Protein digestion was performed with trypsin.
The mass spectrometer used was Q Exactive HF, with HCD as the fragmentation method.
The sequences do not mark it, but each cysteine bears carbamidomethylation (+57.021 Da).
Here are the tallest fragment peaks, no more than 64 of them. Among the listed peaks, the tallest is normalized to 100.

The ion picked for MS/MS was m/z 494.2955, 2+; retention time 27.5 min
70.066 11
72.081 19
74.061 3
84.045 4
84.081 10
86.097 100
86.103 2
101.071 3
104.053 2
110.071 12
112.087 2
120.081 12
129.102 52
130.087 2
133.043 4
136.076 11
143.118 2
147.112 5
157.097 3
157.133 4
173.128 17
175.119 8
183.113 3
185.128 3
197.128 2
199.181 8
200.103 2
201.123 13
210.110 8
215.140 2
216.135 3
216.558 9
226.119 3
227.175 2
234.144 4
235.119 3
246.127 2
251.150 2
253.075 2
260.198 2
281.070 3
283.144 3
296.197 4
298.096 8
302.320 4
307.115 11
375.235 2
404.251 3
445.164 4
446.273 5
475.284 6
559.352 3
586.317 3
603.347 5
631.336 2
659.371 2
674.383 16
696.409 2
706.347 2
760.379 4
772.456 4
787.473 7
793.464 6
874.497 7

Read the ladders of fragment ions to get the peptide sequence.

The precursor ion (m/z 494.2955, charge 2+) has a neutral mass of 986.576 Da.

We read the y series from the C-terminus, starting from water plus a proton (19.018):
y1 147.112: +128.094 = K
y2 234.144: +87.032 = S
y4 404.251: +170.107 = a gap that fits A + V, or G + L/I (order open)
y5 475.284: +71.033 = A
y6 603.347: +128.063 = Q
y7 674.383: +71.036 = A
y8 787.473: +113.090 = L/I
y9 874.497: +87.024 = S
Between the last y ion and the whole peptide (MH+): 113.09 = L/I

What the steps support is LSLAQA[gap 170.107]SK; they leave the rest open. Leu and Ile weigh the same, so both are written L.

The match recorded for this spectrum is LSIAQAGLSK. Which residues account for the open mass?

Gap 170.107 -> GL (170.106)
Calculated mass 986.576 Da; observed 986.576 Da.

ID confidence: 0.99
Assigned peaks: 86.097 immonium L/I, 129.102 y1-H2O, 173.128 a2, 674.383 y7, 201.123 b2, 84.081 immonium K-NH3, 874.497 y9, 787.473 y8, 475.284 y5, 147.112 y1, 603.347 y6, 296.197 b3-H2O, 157.133 internal IA-CO, 234.144 y2, 84.045 immonium Q-NH3, 185.128 internal IA, 216.135 y2-H2O, 404.251 y4, 586.317 y6-NH3, 183.113 b2-H2O, 101.071 immonium Q, 130.087 y1-NH3, 200.103 internal AQ